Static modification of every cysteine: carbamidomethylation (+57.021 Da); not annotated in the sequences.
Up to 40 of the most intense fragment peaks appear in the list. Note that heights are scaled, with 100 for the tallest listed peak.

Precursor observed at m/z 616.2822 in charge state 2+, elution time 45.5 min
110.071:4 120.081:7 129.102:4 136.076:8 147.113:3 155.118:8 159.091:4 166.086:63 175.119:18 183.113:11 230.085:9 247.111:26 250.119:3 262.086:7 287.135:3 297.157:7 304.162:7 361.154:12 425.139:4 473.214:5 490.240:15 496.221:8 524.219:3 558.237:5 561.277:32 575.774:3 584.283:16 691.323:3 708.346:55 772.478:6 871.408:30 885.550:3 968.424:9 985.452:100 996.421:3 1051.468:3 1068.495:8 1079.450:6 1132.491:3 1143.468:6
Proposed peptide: VM[Oxidation]NYFAWER, probability 0.99
Bond coverage: 8 of 8
Neutral mass: 1230.550 Da
Stretches of unproven order: none
Identified fragments: 175.119 (y_1) | 304.162 (y_2) | 490.240 (y_3) | 561.277 (y_4) | 708.346 (y_5) | 871.408 (y_6) | 985.452 (y_7) | 1132.491 (y_8) | 247.111 (b_2) | 361.154 (b_3) | 524.219 (b_4) | 287.135 (y_2-NH3) | 473.214 (y_3-NH3) | 691.323 (y_5-NH3) | 968.424 (y_7-NH3) | 1068.495 (y_8-CH4SO) | 558.237 (y_8-NH3 2+) | 183.113 (b_2-CH4SO) | 297.157 (b_3-CH4SO) | 496.221 (a_4) | 584.283 (precursor-CH4SO 2+) | 262.086 (internal M[Oxidation]N) | 120.081 (imm F) | 136.076 (imm Y) | 159.091 (imm W)

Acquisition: Organism(s): Homo sapiens. For these spectra the fragmentation method was HCD.